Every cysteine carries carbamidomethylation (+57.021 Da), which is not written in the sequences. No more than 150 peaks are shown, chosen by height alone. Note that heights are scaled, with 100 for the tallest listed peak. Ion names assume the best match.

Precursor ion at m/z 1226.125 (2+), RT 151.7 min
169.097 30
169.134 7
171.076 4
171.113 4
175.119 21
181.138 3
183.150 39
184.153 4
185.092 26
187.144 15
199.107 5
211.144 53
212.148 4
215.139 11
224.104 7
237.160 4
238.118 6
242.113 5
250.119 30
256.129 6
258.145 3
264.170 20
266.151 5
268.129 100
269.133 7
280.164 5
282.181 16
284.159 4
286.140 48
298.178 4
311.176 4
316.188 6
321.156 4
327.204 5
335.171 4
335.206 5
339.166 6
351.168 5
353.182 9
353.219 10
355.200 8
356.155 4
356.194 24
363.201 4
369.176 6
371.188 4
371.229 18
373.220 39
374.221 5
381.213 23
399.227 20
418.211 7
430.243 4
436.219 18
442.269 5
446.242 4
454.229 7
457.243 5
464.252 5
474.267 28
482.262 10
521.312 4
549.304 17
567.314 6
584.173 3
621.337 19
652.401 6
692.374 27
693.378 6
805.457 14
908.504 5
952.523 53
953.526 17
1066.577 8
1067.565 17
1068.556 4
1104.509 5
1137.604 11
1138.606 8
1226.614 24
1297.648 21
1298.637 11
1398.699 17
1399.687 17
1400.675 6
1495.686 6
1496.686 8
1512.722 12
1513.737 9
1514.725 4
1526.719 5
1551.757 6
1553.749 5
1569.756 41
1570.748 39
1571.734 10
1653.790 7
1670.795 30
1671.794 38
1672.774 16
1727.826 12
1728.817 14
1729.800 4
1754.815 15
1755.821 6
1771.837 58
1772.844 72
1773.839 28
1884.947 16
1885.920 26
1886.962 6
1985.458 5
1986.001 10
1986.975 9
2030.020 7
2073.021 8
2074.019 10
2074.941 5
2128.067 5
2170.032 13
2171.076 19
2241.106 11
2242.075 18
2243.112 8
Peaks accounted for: 175.12 (y1 +R) | 373.22 (y3 +PT) | 474.27 (y4 +T) | 621.34 (y5 +F) | 692.37 (y6 +A) | 805.46 (y7 +L) | 952.52 (y8 +F) | 1066.58 (y9 +N) | 1137.60 (y10 +A) | 1297.65 (y11 +C) | 1398.70 (y12 +T) | 1512.72 (y13 +N) | 1569.76 (y14 +G) | 1670.80 (y15 +T) | 1771.84 (y16 +T) | 1884.95 (y17 +I) | 1986.00 (y18 +T) | 2073.02 (y19 +S) | 2170.03 (y20 +P) | 2241.11 (y21 +A) | 211.14 (b2 +LP) | 282.18 (b3 +A) | 567.31 (b6 +PST) | 356.19 (y3-NH3) | 457.24 (y4-NH3) | 1495.69 (y13-NH3) | 1551.76 (y14-H2O) | 1653.79 (y15-NH3) | 1754.82 (y16-NH3) | 264.17 (b3-H2O) | 549.30 (b6-H2O) | 183.15 (a2) | 169.10 (internal-PA) | 171.11 (internal-TP-CO) | 185.09 (internal-PS) | 187.14 (internal-TI-CO) | 199.11 (internal-TP) | 215.14 (internal-TI) | 238.12 (internal-APS-H2O) | 256.13 (internal-APS) | 266.15 (internal-PAP) | 268.13 (internal-PST-H2O) | 286.14 (internal-PST) | 298.18 (internal-TIT-H2O) | 316.19 (internal-TIT) | 353.18 (internal-PAPS) | 399.23 (internal-PSTI) | 446.24 (internal-ANFL) | 454.23 (internal-PAPST) | 184.15 (a2 isotope) | 212.15 (b2 isotope) | 269.13 (internal-PST-H2O isotope) | 374.22 (y3 isotope) | 693.38 (y6 isotope) | 953.53 (y8 isotope) | 1138.61 (y10 isotope) | 1496.69 (y13-NH3 isotope) | 1513.74 (y13 isotope) | 1570.75 (y14 isotope) | 1671.79 (y15 isotope) | 1755.82 (y16-NH3 isotope) | 1772.84 (y16 isotope) | 1773.84 (y16 2nd isotope) | 2074.02 (y19 isotope)
Proposed sequence: LPAPSTITTGNTCANFLAFTPTR
Assignment confidence: 0.99
Could also be: none found
Mods: only the fixed ones; Formula: C108H171N29O34S; Monoisotopic mass: 2450.2264 Da; Cleavages seen: 20 of 22; Stretches of unproven order: L1-P2, P21-T22

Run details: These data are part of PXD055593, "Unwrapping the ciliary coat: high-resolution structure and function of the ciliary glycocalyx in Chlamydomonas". The specimen is from Chlamydomonas reinhardtii. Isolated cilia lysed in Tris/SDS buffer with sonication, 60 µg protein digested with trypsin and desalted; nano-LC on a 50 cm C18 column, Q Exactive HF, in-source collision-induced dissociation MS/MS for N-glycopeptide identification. Sample conditions: strain: M32; genotype: wild type; material: isolated cilia. Protein cleavage by trypsin. Mass spectrometer: Q Exactive HF. Fragmentation method: HCD.